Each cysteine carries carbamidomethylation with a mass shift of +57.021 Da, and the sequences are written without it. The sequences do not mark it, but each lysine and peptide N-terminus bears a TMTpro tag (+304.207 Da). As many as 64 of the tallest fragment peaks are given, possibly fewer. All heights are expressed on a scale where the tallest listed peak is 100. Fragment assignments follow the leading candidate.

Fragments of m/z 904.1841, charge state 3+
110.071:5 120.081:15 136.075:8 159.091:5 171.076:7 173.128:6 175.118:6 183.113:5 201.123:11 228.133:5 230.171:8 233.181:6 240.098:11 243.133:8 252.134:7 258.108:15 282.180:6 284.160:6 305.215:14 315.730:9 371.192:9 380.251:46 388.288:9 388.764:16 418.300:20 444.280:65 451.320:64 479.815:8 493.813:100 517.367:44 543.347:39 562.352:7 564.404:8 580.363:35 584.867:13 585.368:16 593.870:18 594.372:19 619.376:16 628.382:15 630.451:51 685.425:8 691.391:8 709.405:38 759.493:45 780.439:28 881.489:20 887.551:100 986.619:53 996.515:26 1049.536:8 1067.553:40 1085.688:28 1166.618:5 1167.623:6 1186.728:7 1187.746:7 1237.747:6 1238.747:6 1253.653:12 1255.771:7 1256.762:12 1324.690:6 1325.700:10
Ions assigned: 451.320 (y1); 580.363 (y2); 709.405 (y3); 780.439 (y4); 881.489 (y5); 996.515 (y6); 1067.553 (y7); 1166.618 (y8); 1253.653 (y9); 1324.690 (y10); 418.300 (b1); 517.367 (b2); 630.451 (b3); 759.493 (b4); 887.551 (b5); 986.619 (b6); 1085.688 (b7); 1186.728 (b8); 562.352 (y2-H2O); 691.391 (y3-H2O); 1049.536 (y7-H2O); 173.128 (int VT-CO); 183.113 (int VT-H2O); 201.123 (int VT); 228.133 (int QV); 240.098 (int EQ-H2O); 243.133 (int LE); 258.108 (int EQ); 371.192 (int LEQ); 305.215 (whole tag); 1167.623 (y8 isotope); 1325.700 (y10 isotope)
Putative peptide: LVLEQVVTSIASVADTAEEK
Estimated confidence: 0.99
Modifications: only the fixed ones; Precursor error: +0.3 ppm; Bond coverage: 18 of 19; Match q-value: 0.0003; Protein: Importin-5 (IPO5, O00410); Position in protein: 507-526

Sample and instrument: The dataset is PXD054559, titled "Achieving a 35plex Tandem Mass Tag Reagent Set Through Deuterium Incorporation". The sample analysed here came from Homo sapiens. The sample: material: cells. Proteolysis was carried out with trypsin. Fragmentation technique: HCD.